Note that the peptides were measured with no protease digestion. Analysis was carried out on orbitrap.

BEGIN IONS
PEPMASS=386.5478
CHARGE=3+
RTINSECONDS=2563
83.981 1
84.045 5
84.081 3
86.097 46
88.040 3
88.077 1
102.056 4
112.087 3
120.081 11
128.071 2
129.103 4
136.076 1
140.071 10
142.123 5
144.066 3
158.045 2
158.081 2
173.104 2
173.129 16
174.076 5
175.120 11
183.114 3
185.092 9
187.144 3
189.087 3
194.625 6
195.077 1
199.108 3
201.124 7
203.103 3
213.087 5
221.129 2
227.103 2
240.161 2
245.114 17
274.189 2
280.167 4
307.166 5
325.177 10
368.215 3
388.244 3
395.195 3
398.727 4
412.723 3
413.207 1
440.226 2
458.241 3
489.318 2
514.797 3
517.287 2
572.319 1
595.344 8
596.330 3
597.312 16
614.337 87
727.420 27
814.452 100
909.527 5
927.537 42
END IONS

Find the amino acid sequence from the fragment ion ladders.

Neutral precursor mass: 1156.622 Da, from m/z 386.5478 at charge 3+.

y ions: C-terminus first, starting mass water plus a proton (19.018):
y1 175.120: +156.102 = R
y3 388.244: +213.124 = a gap that could be G + R, or N + V
y4 517.287: +129.043 = E
y5 614.337: +97.050 = P
y6 727.420: +113.083 = L/I
y7 814.452: +87.032 = S
y8 927.537: +113.085 = L/I
Last y -> MH+ (whole peptide): 230.09 = a gap that could be E + T, or M + V

From these steps alone: [230.09]LSLPE[213.124]R. L = Leu or Ile.

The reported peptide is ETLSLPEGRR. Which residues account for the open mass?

230.09 Da is ET, whose residues add up to 230.090.
213.124 Da is GR, whose residues add up to 213.123.
The whole peptide comes to 1156.620 Da, against 1156.622 measured.

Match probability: 99%
Fragment assignments: {"175.120": "y1", "388.244": "y3", "194.625": "y3++", "517.287": "y4", "614.337": "y5", "727.420": "y6", "814.452": "y7", "927.537": "y8", "514.797": "y9++", "596.330": "y5-H2O", "597.312": "y5-NH3", "398.727": "y7-H2O++", "909.527": "y8-H2O", "213.087": "b2-H2O", "413.207": "b4-H2O", "102.056": "a1", "203.103": "a2", "173.129": "LS-CO internal", "183.114": "LS-H2O internal", "199.108": "PE-CO internal", "201.124": "LS internal", "227.103": "PE internal", "440.226": "PEGR internal", "84.045": "imm E-H2O", "86.097": "imm L/I", "112.087": "imm R-NH3"}